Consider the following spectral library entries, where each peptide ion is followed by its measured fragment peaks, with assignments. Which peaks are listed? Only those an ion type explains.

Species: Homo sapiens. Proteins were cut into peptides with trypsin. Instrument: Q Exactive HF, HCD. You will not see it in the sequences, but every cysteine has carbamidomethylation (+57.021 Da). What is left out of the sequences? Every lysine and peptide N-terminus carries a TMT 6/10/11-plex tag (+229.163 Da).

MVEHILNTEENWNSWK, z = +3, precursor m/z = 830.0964
110.072  73 imm H
159.092  17 imm W
198.087  6 internal-NT-H2O
213.087  4 internal-TE-H2O
216.098  5 internal-NT
230.170  54 cleaved tag
231.098  5 internal-TE
361.211  15 b1
363.694  89 b4^2
376.276  52 y1
420.236  18 b5^2
460.279  17 b2
476.778  8 b6^2
533.800  8 b7^2
561.327  9 a3
562.356  21 y2
575.318  6 b8-H2O^2
589.322  100 b3
649.387  27 y3
698.386  21 a4
726.381  84 b4
746.402  7 y4-NH3
763.430  23 y4
811.470  6 a5
839.464  20 b5
949.510  8 y5
952.549  8 b6
Assignment confidence: 99%

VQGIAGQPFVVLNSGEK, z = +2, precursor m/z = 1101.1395
120.081  3 imm F
186.088  4 internal-QG
217.134  8 internal-PF-CO
219.149  2 internal-FV-CO
230.170  100 cleaved tag
245.129  16 internal-PF
247.144  2 internal-FV
257.125  4 internal-AGQ
299.171  4 internal-QGI
301.244  27 a1
329.239  36 b1
344.197  13 internal-PFV
376.276  26 y1
429.302  5 a2
443.265  6 internal-PFVV
457.297  31 b2
486.324  4 a3
505.318  5 y2
514.319  48 b3
562.340  12 y3
599.408  28 a4
627.403  35 b4
631.362  2 y4-H2O
649.372  18 y4
670.444  3 a5
698.440  22 b5
746.387  5 y5-NH3
755.461  19 b6
763.415  18 y5
855.525  12 a7
859.473  2 y6-NH3
876.499  21 y6
883.520  40 b7
975.568  13 y7
1074.636  5 y8
1127.642  6 b9
1198.713  2 a10
1226.709  4 b10
1301.730  3 y10-NH3
1318.757  13 y10
1325.782  2 b11
1503.835  2 y12
1504.842  2 y12 M+1
Assignment confidence: 99%

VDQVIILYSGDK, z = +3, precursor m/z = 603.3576
136.076  41 imm Y
199.181  4 internal-II-CO
223.108  5 internal-YS-CO
227.175  3 internal-II
230.170  38 cleaved tag
244.093  2 internal-DQ
251.103  4 internal-YS
301.244  2 a1
329.238  5 b1
376.276  45 y1
444.266  25 b2
491.303  10 y2
544.330  5 a3
548.324  30 y3
572.325  68 b3
617.345  2 y4-H2O
635.356  37 y4
643.398  19 a4
671.393  100 b4
756.482  8 a5
784.477  71 b5
798.420  21 y5
869.566  3 a6
897.561  26 b6
911.503  5 y6
1010.646  3 b7
1024.587  2 y7
Assignment confidence: 99%